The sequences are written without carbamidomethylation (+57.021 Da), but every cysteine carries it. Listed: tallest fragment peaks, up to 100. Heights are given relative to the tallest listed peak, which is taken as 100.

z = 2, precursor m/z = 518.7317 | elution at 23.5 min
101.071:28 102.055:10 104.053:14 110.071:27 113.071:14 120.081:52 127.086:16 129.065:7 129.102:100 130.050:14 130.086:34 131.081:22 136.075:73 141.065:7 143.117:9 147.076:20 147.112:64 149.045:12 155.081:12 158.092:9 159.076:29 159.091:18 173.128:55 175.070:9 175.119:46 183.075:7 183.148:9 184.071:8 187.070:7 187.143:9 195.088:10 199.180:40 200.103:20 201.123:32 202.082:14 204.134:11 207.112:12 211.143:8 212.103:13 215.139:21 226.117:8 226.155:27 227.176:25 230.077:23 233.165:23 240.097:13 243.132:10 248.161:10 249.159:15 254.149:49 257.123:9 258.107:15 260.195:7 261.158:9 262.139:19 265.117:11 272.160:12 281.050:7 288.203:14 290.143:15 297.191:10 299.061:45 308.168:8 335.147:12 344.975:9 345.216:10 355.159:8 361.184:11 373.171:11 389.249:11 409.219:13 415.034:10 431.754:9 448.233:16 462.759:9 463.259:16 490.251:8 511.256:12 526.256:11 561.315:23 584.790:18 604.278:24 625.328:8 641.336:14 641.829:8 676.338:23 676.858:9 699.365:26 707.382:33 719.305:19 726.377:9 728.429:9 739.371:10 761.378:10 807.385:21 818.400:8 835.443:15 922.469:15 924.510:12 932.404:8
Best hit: NDMDLICR 0.90
Molecular formula: C40H69N13O15S2
Calculated monoisotopic mass: 1035.4478 Da
Precursor mass error: +1.1 ppm
Explained intensity: 11%
Cleavages seen: 6 of 7
Taxon: Arabidopsis thaliana
Measured neutral mass: 1035.449 Da
Fragment ions: y1 175.119, b2 230.077, y4 561.315, y5 676.338, y6 807.385, y3 448.233, a2 202.082, imm(M) 104.053, y2 335.147, y1-NH3 158.092
Likely also present: LSQGNFTLR (2+, m/z 518.28): b2 201.123, y2 288.203, y3 389.249, y6 707.382, y7 835.443, y8 922.469

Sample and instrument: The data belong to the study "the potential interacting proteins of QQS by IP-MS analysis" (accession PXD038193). The sample was sourced from Arabidopsis thaliana. Experimental condition: material: anthers; time: flower stage 12-15; genotype: wild type; extract: anti-FLAG immunoprecipitation. The proteins were cleaved with trypsin. How were the spectra acquired? On LTQ, using HCD.